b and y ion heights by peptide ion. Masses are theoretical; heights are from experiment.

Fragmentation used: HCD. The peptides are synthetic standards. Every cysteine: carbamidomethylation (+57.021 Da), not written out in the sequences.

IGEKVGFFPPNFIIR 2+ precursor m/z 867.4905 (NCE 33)
171.113 (8) "b2"
175.119 (9) "y1"
288.203 (2) "y2"
300.155 (12) "b3"
401.287 (2) "y3"
428.250 (16) "b4"
527.319 (31) "b5"
548.355 (2) "y4"
584.340 (7) "b6"
662.398 (1) "y5"
717.916 (7) "y12++"
731.409 (9) "b7"
759.451 (9) "y6"
810.948 (1) "y14++"
856.504 (97) "y7"
878.477 (13) "b8"
1003.572 (40) "y8"
1150.641 (18) "y9"
1207.662 (100) "y10"
1306.731 (38) "y11"
1434.826 (2) "y12"

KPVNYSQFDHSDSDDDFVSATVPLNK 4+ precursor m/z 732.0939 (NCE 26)
131.081 (2) "y2++"
147.113 (2) "y1"
261.156 (4) "y2"
415.243 (2) "y8++"
464.777 (2) "y9++"
471.293 (42) "y4"
570.361 (9) "y5"
617.587 (2) "b16+++"
666.610 (1) "b17+++"
671.409 (24) "y6"
699.633 (1) "b18+++"
709.820 (2) "b12++"
728.643 (5) "b19+++"
742.446 (14) "y7"
786.005 (1) "b21+++"
810.850 (4) "b14++"
829.478 (47) "y8"
868.363 (8) "b15++"
925.877 (83) "b16++"
928.546 (4) "y9"
999.411 (100) "b17++"
1048.945 (22) "b18++"
1092.461 (3) "b19++"

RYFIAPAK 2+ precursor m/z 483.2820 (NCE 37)
147.113 (28) "y1"
218.150 (16) "y2"
315.203 (30) "y3"
320.172 (3) "b2"
326.184 (2) "b5++"
386.240 (5) "y4"
410.229 (2) "b7++"
467.240 (23) "b3"
580.324 (43) "b4"
651.361 (100) "b5"
748.414 (4) "b6"
819.451 (11) "b7"

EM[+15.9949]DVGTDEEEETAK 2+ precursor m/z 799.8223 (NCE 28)
147.113 (4) "y1"
218.150 (5) "y2"
277.085 (15) "b2"
319.198 (10) "y3"
392.112 (16) "b3"
448.240 (8) "y4"
491.181 (10) "b4"
548.202 (2) "b5"
577.283 (7) "y5"
604.270 (2) "y11++"
706.325 (8) "y6"
735.301 (2) "y13++"
835.368 (9) "y7"
950.395 (19) "y8"
1051.443 (16) "y9"
1108.464 (100) "y10"
1207.532 (10) "y11"
1322.559 (19) "y12"

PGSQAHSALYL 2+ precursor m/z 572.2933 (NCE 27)
132.102 (12) "y1"
155.081 (4) "b2"
242.114 (3) "b3"
289.638 (1) "b6++"
295.165 (64) "y2"
333.154 (6) "b7++"
368.672 (48) "b8++"
370.172 (3) "b4"
408.249 (3) "y3"
425.214 (100) "b9++"
441.209 (5) "b5"
506.746 (40) "b10++"
566.318 (2) "y5"
578.268 (16) "b6"
665.300 (6) "b7"
703.377 (3) "y6"
736.337 (29) "b8"
774.414 (2) "y7"
849.421 (98) "b9"
902.473 (1) "y8"
989.505 (3) "y9"
1012.485 (21) "b10"
1046.526 (8) "y10"

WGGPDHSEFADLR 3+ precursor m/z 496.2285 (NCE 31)
175.119 (7) "y1"
244.108 (2) "b2"
288.203 (100) "y2"
403.230 (6) "y3"
474.267 (9) "y4"
487.738 (10) "y8++"
545.252 (1) "y9++"
593.778 (7) "y10++"
621.336 (16) "y5"
622.289 (11) "y11++"
650.799 (42) "y12++"
750.378 (12) "y6"
837.410 (24) "y7"
974.469 (4) "y8"
1013.411 (12) "b9"
1089.496 (2) "y9"

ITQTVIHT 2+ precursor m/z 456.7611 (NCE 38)
215.139 (20) "b2"
257.124 (100) "y2"
343.198 (8) "b3"
370.208 (27) "y3"
469.277 (9) "y4"
570.325 (16) "y5"
698.383 (7) "y6"

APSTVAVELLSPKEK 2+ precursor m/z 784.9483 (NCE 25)
147.113 (12) "y1"
169.097 (12) "b2"
256.129 (6) "b3"
276.155 (6) "y2"
357.177 (12) "b4"
456.245 (44) "b5"
501.303 (56) "y4"
527.282 (31) "b6"
588.335 (69) "y5"
626.351 (25) "b7"
657.387 (6) "y12++"
700.903 (19) "y13++"
701.419 (38) "y6"
711.896 (6) "b14++"
749.430 (44) "y14++"
755.393 (19) "b8"
814.503 (31) "y7"
868.477 (19) "b9"
943.546 (62) "y8"
981.562 (19) "b10"
1042.614 (50) "y9"
1068.594 (12) "b11"
1113.651 (100) "y10"
1212.720 (25) "y11"
1313.767 (12) "y12"
1400.800 (19) "y13"
1422.784 (6) "b14"

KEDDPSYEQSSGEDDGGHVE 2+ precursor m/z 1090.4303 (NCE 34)
247.129 (4) "y2"
258.145 (7) "b2"
373.172 (19) "b3"
384.188 (24) "y3"
441.209 (7) "y4"
488.199 (100) "b4"
498.231 (23) "y5"
585.251 (4) "b5"
613.258 (12) "y6"
672.284 (8) "b6"
728.285 (8) "y7"
835.347 (9) "b7"
846.835 (6) "y16++"
914.349 (10) "y9"
964.389 (9) "b8"
967.370 (23) "b18++"
1001.381 (10) "y10"
1088.413 (15) "y11"
1092.448 (5) "b9"
1345.514 (5) "y13"

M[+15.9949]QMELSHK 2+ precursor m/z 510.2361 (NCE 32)
147.113 (27) "y1"
276.101 (49) "b2"
284.172 (25) "y2"
371.204 (31) "y3"
407.142 (17) "b3"
484.288 (26) "y4"
536.184 (10) "b4"
613.330 (47) "y5"
649.268 (3) "b5"
736.300 (3) "b6"
744.371 (100) "y6"
872.429 (13) "y7"

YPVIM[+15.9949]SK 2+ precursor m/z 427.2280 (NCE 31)
147.113 (16) "y1"
234.145 (8) "y2"
261.123 (12) "b2"
345.696 (100) "y6++"
360.192 (6) "b3"
381.180 (19) "y3"
494.264 (48) "y4"
593.333 (48) "y5"
690.385 (32) "y6"

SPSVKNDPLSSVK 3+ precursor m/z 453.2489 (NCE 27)
147.113 (14) "y1"
185.092 (32) "b2"
246.181 (4) "y2"
272.124 (3) "b3"
315.695 (35) "y6++"
333.213 (6) "y3"
364.682 (27) "b7++"
371.193 (3) "b4"
373.208 (2) "y7++"
413.209 (12) "b8++"
420.245 (57) "y4"
469.751 (5) "b9++"
494.277 (28) "y9++"
499.287 (3) "b5"
513.267 (2) "b10++"
533.329 (21) "y5"
543.811 (12) "y10++"
587.327 (100) "y11++"
613.330 (4) "b6"
630.382 (90) "y6"
635.854 (22) "y12++"
728.357 (18) "b7"
745.409 (7) "y7"
825.410 (5) "b8"
859.452 (15) "y8"
987.547 (6) "y9"

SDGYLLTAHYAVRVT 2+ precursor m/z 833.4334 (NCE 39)
110.071 (32) "imm H"
120.066 (1) "y1"
203.066 (51) "b2"
219.134 (2) "y2"
260.088 (100) "b3"
375.235 (11) "y3"
423.151 (27) "b4"
423.235 (23) "y7++"
458.754 (4) "y8++"
474.303 (9) "y4"
536.235 (9) "b5"
545.341 (33) "y5"
565.819 (3) "y10++"
708.404 (46) "y6"
845.463 (43) "y7"
916.500 (51) "y8"
1017.548 (68) "y9"
1130.632 (54) "y10"
1243.716 (23) "y11"

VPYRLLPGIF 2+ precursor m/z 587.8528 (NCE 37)
166.086 (80) "y1"
197.128 (5) "b2"
279.170 (14) "y2"
315.192 (1) "b5++"
336.192 (2) "y3"
371.734 (5) "b6++"
420.261 (1) "b7++"
433.245 (20) "y4"
448.771 (4) "b8++"
516.293 (19) "b4"
546.329 (2) "y5"
629.377 (16) "b5"
742.461 (41) "b6"
815.514 (3) "y7"
896.535 (100) "b8"
978.577 (9) "y8"
1009.619 (12) "b9"
1075.630 (14) "y9"